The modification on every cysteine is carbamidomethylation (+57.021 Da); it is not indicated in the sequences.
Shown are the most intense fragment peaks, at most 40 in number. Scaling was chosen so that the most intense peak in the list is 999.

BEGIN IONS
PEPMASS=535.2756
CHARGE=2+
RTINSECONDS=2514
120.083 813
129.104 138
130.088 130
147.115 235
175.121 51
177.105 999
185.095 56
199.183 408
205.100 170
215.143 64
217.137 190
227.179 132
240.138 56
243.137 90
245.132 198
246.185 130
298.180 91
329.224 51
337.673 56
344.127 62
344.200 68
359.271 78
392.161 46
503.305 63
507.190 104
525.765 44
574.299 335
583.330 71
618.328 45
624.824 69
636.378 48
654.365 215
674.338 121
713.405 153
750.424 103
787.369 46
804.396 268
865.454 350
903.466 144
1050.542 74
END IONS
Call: GFDNNYLVK
Est. probability: 0.99
Molecular formula: C49H72N12O15
Intensity explained: 52%
Protein: Lipoteichoic acid synthase (ltaSB, A0A1D2LX46)
Residues: 188-196
Protein's organism: Brochothrix thermosphacta
Order not shown by the fragments: G1-F2, N5-Y6
Peaks accounted for: imm(F) (120.083); y1-H2O (129.104); y1-NH3 (130.088); y1 (147.115); a2 (177.105); b2 (205.100); y2 (246.185); internal DNN (344.127); y3 (359.271); internal NNY (392.161); internal DNNY (507.190); y5 (636.378); y6 (750.424); y7 (865.454)
Likely interfering peptide: ILETPFVGEDKNNK (3+, m/z 535.29): b2 (227.179); y4 (503.305); y5 (618.328); y7 (804.396); y8 (903.466); y9 (1050.542)

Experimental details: Sample conditions: material: bacterial cells; medium: meat simulation medium; time: exponential growth phase. Proteins were proteolysed with trypsin. MS/MS on Q Exactive HF-X, fragmentation by HCD.